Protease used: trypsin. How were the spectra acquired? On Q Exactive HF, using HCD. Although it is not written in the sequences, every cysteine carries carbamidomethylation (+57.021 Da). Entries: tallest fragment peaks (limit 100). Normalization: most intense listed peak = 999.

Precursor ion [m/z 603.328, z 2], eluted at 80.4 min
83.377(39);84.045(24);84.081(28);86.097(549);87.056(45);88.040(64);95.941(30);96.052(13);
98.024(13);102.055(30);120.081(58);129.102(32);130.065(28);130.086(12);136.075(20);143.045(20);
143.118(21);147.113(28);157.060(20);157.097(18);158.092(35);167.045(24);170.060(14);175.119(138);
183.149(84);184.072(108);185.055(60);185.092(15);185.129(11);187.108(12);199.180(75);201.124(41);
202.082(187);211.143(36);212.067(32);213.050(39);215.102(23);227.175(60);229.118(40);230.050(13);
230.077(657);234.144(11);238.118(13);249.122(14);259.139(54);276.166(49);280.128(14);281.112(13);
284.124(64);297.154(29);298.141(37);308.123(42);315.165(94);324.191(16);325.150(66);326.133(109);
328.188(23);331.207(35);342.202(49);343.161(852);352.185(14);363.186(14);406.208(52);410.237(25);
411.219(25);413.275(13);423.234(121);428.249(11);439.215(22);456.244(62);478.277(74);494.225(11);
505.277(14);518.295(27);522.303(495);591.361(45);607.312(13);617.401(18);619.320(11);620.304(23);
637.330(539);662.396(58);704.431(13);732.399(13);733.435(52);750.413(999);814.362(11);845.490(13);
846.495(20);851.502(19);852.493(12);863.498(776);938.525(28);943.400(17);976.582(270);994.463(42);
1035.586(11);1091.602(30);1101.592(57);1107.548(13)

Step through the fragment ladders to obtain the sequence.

From precursor m/z 603.328 and charge 2+, the neutral mass comes to 1204.641 Da.

y series, read from the C-terminus, starting from water plus a proton (19.018):
y1 175.119: +156.101 = R
y2 276.166: +101.047 = T
y3 423.234: +147.068 = F
y4 522.303: +99.069 = V
y5 637.330: +115.027 = D
y6 750.413: +113.083 = L/I
y7 863.498: +113.085 = L/I
y8 976.582: +113.084 = L/I
y9 1091.602: +115.020 = D
Intact peptide (MH+) less the final y ion: 114.05 = N

From the N-terminus, the b series, with one proton (1.007) as its origin:
b2 230.077: +229.070 = maybe D + N; order not shown
b3 343.161: +113.084 = L/I
b4 456.244: +113.083 = L/I

Match: NDLLLDVFTR, calculated mass 1204.645 Da. Telling L from I takes more than these masses.

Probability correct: 0.99
Peak identities: 750.413 y6, 343.161 b3, 863.498 y7, 230.077 b2, 86.097 imm L/I, 637.330 y5, 522.303 y4, 976.582 y8, 202.082 a2, 175.119 y1, 423.234 y3, 326.133 b3-NH3, 315.165 a3, 199.180 internal LL-CO, 325.150 b3-H2O, 88.040 imm D, 456.244 b4, 227.175 internal LL, 120.081 imm F, 259.139 y2-NH3, 406.208 y3-NH3, 276.166 y2, 342.202 internal DLL, 87.056 a1, 201.124 internal DL-CO, 229.118 internal DL, 213.050 b2-NH3, 158.092 y1-NH3, 212.067 b2-H2O, 1091.602 y9, 215.102 internal DV, 620.304 y5-NH3, 328.188 internal LDV, 439.215 b4-NH3, 249.122 internal FT, 505.277 y4-NH3, 732.399 y6-H2O, 845.490 y7-H2O, 187.108 internal DV-CO, 619.320 y5-H2O, 428.249 a4